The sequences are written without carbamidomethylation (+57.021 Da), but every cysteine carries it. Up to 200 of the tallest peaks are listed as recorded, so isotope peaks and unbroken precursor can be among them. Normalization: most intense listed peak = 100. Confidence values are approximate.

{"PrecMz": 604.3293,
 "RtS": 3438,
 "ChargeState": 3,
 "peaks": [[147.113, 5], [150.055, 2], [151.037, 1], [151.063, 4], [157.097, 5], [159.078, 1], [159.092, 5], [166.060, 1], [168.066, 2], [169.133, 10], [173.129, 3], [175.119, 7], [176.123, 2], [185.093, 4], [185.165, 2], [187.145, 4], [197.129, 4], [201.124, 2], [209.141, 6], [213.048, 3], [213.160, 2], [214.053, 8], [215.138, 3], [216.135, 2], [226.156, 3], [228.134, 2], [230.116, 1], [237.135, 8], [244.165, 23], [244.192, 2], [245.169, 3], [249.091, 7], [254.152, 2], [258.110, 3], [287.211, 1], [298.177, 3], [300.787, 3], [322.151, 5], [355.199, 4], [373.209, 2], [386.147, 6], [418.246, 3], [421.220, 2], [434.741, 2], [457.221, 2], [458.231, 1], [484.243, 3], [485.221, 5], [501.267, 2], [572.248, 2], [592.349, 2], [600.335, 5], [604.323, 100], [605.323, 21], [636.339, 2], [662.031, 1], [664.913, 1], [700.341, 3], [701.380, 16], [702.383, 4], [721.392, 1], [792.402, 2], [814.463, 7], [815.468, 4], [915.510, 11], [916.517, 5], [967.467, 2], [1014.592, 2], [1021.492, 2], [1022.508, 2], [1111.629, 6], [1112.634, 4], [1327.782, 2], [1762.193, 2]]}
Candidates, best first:
- TM[+15.9949]HVSKPVTITVQEPK [almost certain, 99%]
Formula: C79H135N21O25S; Theoretical neutral mass: 1809.9659 Da; Share of listed intensity explained: 50%; Bond coverage: 14 of 15; Neutral mass: 1809.966 Da; Order taken from the database: T1-M2
Fragment assignments:
y1 147.113
y2 244.165
y3 373.209
y4 501.267
y5 600.335
y6 701.380
y7 814.463
y8 915.510
y9 1014.592
y10 1111.629
b2 249.091
b3 386.147
b4 485.221
b5 572.248
b6 700.341
y2-H2O 226.156
y3-H2O 355.199
y4-NH3 484.243
b2-CH4SO 185.093
b3-CH4SO 322.151
b4-CH4SO 421.220
a4 457.221
PV-CO internal 169.133
VT-CO internal 173.129
TI-CO internal 187.145
PV internal 197.129
VT internal 201.124
HV-CO internal 209.141
TI internal 215.138
SK internal 216.135
VQ internal 228.134
QE-CO internal 230.116
HV internal 237.135
QE internal 258.110
PVT internal 298.177
y2 13C 245.169
y6 13C 702.383
y7 13C 815.468
y8 13C 916.517
y10 13C 1112.634

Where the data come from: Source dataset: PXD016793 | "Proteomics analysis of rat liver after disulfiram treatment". The sample originates from Rattus norvegicus. Recorded for this sample: strain: Sprague-Dawley; material: liver; treatment: none (standard diet alone); dose: 0 mg/kg body weight; medium: standard diet; time: 12 weeks. The digest was prepared with trypsin. Acquisition details: instrument Q Exactive, fragmentation HCD.